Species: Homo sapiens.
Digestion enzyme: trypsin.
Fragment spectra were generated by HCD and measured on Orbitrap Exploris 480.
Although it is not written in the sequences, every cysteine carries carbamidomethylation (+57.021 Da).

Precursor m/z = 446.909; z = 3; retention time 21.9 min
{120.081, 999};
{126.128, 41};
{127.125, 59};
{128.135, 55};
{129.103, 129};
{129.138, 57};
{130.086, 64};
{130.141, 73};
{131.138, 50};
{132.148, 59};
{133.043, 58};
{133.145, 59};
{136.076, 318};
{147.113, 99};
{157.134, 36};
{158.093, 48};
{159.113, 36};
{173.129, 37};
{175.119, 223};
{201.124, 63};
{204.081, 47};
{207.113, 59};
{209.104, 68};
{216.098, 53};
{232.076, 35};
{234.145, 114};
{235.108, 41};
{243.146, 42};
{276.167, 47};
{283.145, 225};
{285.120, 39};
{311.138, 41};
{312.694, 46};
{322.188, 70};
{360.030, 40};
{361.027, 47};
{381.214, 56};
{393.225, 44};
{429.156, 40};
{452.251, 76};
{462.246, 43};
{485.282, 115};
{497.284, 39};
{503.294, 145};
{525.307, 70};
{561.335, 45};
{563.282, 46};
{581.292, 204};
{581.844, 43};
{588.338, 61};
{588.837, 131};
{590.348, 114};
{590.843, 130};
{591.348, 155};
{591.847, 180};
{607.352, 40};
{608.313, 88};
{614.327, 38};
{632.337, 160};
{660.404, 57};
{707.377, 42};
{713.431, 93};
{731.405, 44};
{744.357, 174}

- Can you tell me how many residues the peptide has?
  Peptide length = 12 residues.

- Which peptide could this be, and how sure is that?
  AHLASQVENLTR (prob. 0.99)

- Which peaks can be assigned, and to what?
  [(175.12, "y1"), (276.17, "y2"), (503.29, "y4"), (632.34, "y5"), (731.41, "y6"), (209.10, "b2"), (322.19, "b3"), (393.23, "b4"), (608.31, "b6"), (707.38, "b7"), (158.09, "y1-NH3"), (485.28, "y4-H2O"), (243.15, "y4-H2O++"), (614.33, "y5-H2O"), (462.25, "b5-H2O")]
Probable second peptide in the scan: FYEAFSK, charge 2, m/z 446.22; its peaks: y1 147.11, y2 234.15, b2 311.14, y3 381.21, y4 452.25, y5 581.29, y6 744.36